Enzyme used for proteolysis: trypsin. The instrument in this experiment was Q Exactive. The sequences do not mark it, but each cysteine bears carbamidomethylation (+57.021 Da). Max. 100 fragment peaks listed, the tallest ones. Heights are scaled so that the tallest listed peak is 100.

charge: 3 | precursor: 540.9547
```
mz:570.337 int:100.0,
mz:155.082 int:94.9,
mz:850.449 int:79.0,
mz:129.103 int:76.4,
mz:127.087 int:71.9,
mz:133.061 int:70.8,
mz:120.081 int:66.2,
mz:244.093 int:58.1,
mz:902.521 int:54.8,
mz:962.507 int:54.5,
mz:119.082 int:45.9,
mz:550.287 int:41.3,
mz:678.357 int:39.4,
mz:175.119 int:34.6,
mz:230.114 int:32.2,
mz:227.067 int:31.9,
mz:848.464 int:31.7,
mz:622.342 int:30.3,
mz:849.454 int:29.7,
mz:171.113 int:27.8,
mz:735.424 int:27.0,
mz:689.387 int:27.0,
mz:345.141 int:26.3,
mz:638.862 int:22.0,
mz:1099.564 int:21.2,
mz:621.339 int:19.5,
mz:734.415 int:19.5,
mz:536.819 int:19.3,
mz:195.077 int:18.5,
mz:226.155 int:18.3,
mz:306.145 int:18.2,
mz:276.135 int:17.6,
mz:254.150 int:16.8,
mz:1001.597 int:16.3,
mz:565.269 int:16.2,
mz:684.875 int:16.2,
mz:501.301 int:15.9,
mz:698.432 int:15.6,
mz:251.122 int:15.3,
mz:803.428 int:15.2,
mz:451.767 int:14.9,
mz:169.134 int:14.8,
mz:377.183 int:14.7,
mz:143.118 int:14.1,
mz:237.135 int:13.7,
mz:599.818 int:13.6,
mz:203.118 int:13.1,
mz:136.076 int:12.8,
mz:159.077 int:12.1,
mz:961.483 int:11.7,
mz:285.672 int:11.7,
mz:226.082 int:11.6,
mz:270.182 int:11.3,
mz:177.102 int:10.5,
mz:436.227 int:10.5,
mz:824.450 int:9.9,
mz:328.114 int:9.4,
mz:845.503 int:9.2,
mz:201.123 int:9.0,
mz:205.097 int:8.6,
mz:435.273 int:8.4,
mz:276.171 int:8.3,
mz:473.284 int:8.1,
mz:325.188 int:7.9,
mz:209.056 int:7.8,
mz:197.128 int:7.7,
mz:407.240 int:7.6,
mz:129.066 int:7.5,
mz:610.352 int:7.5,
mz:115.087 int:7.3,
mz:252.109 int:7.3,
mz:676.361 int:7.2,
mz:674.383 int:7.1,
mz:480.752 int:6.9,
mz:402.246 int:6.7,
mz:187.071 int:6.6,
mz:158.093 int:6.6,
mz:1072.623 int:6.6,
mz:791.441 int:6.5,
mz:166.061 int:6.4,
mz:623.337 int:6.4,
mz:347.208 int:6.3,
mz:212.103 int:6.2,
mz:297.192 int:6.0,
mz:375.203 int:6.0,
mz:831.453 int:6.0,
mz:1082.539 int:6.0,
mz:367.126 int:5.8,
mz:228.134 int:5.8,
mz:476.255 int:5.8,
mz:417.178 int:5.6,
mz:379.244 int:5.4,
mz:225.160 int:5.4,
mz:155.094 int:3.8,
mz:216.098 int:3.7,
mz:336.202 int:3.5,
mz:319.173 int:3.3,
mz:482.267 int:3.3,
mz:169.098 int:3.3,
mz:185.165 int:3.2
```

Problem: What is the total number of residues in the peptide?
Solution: A total of 16 residues.

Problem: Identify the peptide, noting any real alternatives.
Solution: DQTGFAVGFKPAGGLR - 99%

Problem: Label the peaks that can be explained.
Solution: y1 (175.119) | y4 (402.246) | y5 (473.284) | y6 (570.337) | y6²⁺ (285.672) | y7 (698.432) | y8 (845.503) | y9 (902.521) | y9²⁺ (451.767) | y10 (1001.597) | y10²⁺ (501.301) | y11 (1072.623) | y11²⁺ (536.819) | y12²⁺ (610.352) | y13²⁺ (638.862) | y14²⁺ (689.387) | b2 (244.093) | b3 (345.141) | y1-NH3 (158.093) | b2-H2O (226.082) | b2-NH3 (227.067) | b3-NH3 (328.114) | a2 (216.098) | internal AVG (228.134) | internal GFA (276.135) | internal KPA (297.192) | internal TGF (306.145) | internal GFAV (375.203) | internal TGFA (377.183) | immonium F (120.081)

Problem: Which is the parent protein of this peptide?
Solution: Deoxyribose-phosphate aldolase (Pden_3897, A1B8W9), residues 241 to 256.

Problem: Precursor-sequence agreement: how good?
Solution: That is an error of +0.2 ppm, since the calculated m/z is 540.9546.

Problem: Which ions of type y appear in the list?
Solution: y1, y4, y5, y6, y7, y8, y9, y10, y11, y12, y13 and y14.